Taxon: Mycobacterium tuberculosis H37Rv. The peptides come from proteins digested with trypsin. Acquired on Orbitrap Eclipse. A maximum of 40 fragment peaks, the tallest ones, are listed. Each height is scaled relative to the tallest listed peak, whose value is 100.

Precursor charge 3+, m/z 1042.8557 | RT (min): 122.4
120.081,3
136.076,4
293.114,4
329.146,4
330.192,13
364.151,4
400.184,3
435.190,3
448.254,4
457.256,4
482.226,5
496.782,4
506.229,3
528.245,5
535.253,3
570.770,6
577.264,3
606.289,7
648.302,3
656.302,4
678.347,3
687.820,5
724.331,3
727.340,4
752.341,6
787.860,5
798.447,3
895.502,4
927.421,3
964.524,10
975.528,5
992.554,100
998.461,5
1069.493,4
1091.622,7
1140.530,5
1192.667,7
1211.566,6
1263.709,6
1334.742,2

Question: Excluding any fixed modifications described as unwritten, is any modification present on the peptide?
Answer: No modifications to list.

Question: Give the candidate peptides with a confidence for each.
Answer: AEQAGAQAEAAAAAYEAAFAATVPPPVIEANR, 99%

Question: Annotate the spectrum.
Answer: immonium F = 120.081, immonium Y = 136.076, internal-YE = 293.114, b3 = 329.146, internal-AYE = 364.151, b4 = 400.184, internal-AAYE = 435.190, y8 2+ = 448.254, y9 2+ = 496.782, b6 = 528.245, b7 = 656.302, b8 = 727.340, y7 = 798.447, y8 = 895.502, b10 = 927.421, y9-NH3 = 975.528, y9 = 992.554, b11 = 998.461, b12 = 1069.493, y10 = 1091.622, b13 = 1140.530, y11 = 1192.667, b14 = 1211.566, y12 = 1263.709, y13 = 1334.742

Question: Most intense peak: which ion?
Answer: m/z 992.554 is identified as y9, representing the last 9 residues (PPPVIEANR), charge 1+.

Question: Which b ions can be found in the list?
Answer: b3, b4, b6, b7, b8, b10, b11, b12, b13 and b14.

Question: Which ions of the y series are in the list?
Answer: y7, y8, y9, y10, y11, y12 and y13.